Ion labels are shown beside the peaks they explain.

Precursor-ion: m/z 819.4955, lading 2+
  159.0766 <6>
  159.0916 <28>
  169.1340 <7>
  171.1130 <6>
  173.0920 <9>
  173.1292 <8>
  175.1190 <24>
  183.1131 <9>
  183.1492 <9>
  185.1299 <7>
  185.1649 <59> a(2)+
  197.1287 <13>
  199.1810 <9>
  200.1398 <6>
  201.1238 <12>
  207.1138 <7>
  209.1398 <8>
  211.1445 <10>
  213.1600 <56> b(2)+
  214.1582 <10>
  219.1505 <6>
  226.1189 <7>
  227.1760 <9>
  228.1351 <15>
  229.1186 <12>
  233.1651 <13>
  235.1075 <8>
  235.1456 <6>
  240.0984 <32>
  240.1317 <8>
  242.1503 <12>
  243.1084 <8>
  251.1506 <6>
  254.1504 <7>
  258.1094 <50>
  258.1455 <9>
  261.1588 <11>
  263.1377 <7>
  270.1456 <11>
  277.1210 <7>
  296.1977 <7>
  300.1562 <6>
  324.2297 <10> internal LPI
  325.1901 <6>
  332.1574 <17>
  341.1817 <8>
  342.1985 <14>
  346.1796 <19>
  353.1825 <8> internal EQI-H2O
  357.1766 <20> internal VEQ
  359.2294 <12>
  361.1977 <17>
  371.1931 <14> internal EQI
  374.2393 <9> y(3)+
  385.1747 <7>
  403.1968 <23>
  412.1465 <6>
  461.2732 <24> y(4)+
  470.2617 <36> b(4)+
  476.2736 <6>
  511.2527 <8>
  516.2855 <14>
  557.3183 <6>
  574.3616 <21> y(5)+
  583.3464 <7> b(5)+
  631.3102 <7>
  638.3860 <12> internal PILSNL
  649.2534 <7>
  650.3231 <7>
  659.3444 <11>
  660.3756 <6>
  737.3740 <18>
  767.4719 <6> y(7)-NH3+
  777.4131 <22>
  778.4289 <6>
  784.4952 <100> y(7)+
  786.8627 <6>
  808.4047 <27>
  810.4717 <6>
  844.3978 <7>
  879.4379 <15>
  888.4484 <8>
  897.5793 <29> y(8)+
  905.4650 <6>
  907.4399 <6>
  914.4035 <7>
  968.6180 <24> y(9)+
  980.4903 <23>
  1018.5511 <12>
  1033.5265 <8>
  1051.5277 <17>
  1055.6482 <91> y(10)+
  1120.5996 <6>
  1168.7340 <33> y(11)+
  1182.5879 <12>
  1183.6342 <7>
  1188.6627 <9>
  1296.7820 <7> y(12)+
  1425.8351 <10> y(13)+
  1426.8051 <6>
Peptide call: IVEQISALPILSNLK
Match confidence: high
Precursor error: +0.1 ppm
Matched intensity: 40%
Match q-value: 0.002
Neutral mass: 1636.976 Da
Specificity: one end was not made by the enzyme

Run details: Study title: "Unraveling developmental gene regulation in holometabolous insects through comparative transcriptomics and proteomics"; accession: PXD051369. The biological material was derived from Bombyx mori. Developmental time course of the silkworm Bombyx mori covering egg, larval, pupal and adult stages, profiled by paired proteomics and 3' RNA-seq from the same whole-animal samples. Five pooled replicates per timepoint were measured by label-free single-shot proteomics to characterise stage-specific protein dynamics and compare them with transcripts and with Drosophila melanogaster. Recorded for this sample: material: whole animal; time: egg, freshly laid (white); stage: egg. Digestion was done with trypsin. The instrument was Orbitrap Exploris 480, and the fragmentation method was HCD.